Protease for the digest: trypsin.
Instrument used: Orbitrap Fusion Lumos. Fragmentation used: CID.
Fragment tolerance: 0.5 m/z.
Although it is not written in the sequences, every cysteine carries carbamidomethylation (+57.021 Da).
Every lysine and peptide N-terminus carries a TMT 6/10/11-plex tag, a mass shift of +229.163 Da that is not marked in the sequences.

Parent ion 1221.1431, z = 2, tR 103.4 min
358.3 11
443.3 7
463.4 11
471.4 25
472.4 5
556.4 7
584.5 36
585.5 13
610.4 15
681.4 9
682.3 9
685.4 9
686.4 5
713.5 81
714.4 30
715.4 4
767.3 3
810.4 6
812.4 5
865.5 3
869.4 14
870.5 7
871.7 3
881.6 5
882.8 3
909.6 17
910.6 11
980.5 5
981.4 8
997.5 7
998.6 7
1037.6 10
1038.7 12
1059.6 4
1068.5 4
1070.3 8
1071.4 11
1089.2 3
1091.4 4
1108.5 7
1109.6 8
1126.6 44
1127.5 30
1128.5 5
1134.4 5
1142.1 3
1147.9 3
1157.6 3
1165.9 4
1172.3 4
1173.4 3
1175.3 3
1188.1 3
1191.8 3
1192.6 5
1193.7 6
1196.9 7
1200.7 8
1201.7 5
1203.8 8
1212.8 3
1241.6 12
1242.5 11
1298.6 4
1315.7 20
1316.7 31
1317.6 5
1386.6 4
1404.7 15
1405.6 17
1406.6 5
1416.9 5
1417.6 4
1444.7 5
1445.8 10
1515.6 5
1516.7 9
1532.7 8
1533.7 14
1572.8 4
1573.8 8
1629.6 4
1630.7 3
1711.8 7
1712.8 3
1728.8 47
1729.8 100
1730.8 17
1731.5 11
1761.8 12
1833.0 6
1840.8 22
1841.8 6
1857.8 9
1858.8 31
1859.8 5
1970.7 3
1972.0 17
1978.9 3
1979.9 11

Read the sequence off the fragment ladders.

A neutral mass of 2440.272 Da follows from the precursor at m/z 1221.1431 with charge 2+.

Reading the y ions from the C-terminus, with water plus a proton (19.018) as the start:
y2 463.4: +444.4 = tentatively K(+229.16) + S, order unknown
y3 610.4: +147.0 = F
y4 681.4: +71.0 = A
y5 812.4: +131.0 = M
y6 869.4: +57.0 = G
y7 997.5: +128.1 = Q
y8 1126.6: +129.1 = E
y9 1241.6: +115.0 = D
y10 1404.7: +163.1 = Y
y11 1532.7: +128.0 = Q
y13 1728.8: +196.1 = tentatively P + V, order unknown
y14 1857.8: +129.0 = E
What remains between the final y ion and the whole peptide (MH+)? 583.5 = an unresolved gap

In the b series, reading runs from the N-terminus and begins at a proton (1.007):
b2 471.4: +470.4 = tentatively L/I + Q, after taking off the terminal +229.16, order unknown
b3 584.5: +113.1 = L/I
b4 713.5: +129.0 = E
b5 810.4: +96.9 = P
b6 909.6: +99.2 = V
b7 1037.6: +128.0 = Q
b8 1200.7: +163.1 = Y
b9 1315.7: +115.0 = D
b10 1444.7: +129.0 = E
b11 1572.8: +128.1 = Q
b ion 1978.9: +406.1 = an unresolved gap
Subtracting water and the last b ion from MH+: 444.4 = tentatively K(+229.16) + S, order unknown

Combined: [470.4 Da]LEPVQYDEQGMAF[444.4 Da]. These steps give only the mass of each gap. Any L could be I.

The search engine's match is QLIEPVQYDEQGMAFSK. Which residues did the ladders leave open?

470.4 Da is (+229.16)-QL, whose residues add up to 470.306.
444.4 Da is SK(+229.16), whose residues add up to 444.290.
The whole peptide comes to 2440.271 Da, against 2440.272 measured.

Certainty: 99%
Labelled peaks: b_4 = 713.5; y_13 = 1728.8; y_8 = 1126.6; b_3 = 584.5; y_8+i = 1127.5; b_4+i = 714.4; b_2 = 471.4; y_14-NH3 = 1840.8; b_9 = 1315.7; b_6 = 909.6; y_10 = 1404.7; y_3 = 610.4; y_6 = 869.4; b_3+i = 585.5; y_9 = 1241.6; b_1 or y_1-H2O = 358.3; y_9+i = 1242.5; y_2 = 463.4; b_6+i = 910.6; b_7 = 1037.6; y_4 = 681.4; a_4 = 685.4; y_14 = 1857.8; b_8 = 1200.7; y_8-NH3 = 1109.6; y_11 = 1532.7; y_8-H2O = 1108.5; y_6+i = 870.5; y_7 = 997.5; a_3 = 556.4; a_2 = 443.3; y_13-NH3 = 1711.8; b_5 = 810.4; y_14-NH3+i = 1841.8; b_8+i = 1201.7; y_11-NH3 = 1515.6; a_6 = 881.6; y_7-NH3 = 980.5; b_2+i = 472.4; b_10 = 1444.7; y_5 = 812.4; y_10-H2O = 1386.6; b_11 = 1572.8; b_15 = 1978.9; y_13-NH3+i = 1712.8